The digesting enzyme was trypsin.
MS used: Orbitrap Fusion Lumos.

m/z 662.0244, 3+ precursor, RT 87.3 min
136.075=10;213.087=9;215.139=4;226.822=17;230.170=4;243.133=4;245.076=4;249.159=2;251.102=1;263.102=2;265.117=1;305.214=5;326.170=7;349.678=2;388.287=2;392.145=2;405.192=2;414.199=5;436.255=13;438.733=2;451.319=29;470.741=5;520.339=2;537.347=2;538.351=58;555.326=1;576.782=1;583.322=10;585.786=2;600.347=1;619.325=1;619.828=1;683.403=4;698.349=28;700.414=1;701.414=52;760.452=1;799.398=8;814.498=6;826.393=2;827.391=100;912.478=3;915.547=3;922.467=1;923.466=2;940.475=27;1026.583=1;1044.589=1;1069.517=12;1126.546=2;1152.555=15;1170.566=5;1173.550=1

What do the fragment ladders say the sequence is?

Charge 3+ and m/z 662.0244 put the neutral mass of the precursor at 1983.051 Da.

Reading from the C-terminal end, the y series starts at water plus a proton (19.018):
y1 451.319: +432.301 = K(+304.21)
y2 538.351: +87.032 = S
y3 701.414: +163.063 = Y
y4 814.498: +113.084 = L/I
y5 915.547: +101.049 = T
y6 1044.589: +129.042 = E
From the last y ion to the intact peptide (MH+): 939.47 = a gap that this step does not resolve

b ions: N-terminus first, starting mass one proton (1.007):
b1 436.255: +435.248 = M with the terminal +304.21
b2 583.322: +147.067 = F
b3 698.349: +115.027 = D
b4 827.391: +129.042 = E
b5 940.475: +113.084 = L/I
b6 1069.517: +129.042 = E
b7 1170.566: +101.049 = T

(+304.21)-MFDEIETLYSK(+304.21), calculated mass 1983.052 Da, is the peptide that was matched. Caveat: nothing in these steps tells L from I.

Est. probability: 99%
Matched peaks: 136.075 -> imm. Y, 215.139 -> internal TL, 243.133 -> internal EI, 245.076 -> internal DE, 251.102 -> internal YS, 263.102 -> internal FD, 305.214 -> tag ion, 392.145 -> internal FDE, 436.255 -> b1, 451.319 -> y1, 520.339 -> y2-H2O, 538.351 -> y2, 555.326 -> a2, 583.322 -> b2, 683.403 -> y3-H2O, 698.349 -> b3, 701.414 -> y3, 799.398 -> a4, 814.498 -> y4, 827.391 -> b4, 912.478 -> a5, 915.547 -> y5, 922.467 -> b5-H2O, 923.466 -> b5-H2O isotope, 940.475 -> b5, 1026.583 -> y6-H2O, 1044.589 -> y6, 1069.517 -> b6, 1152.555 -> b7-H2O, 1170.566 -> b7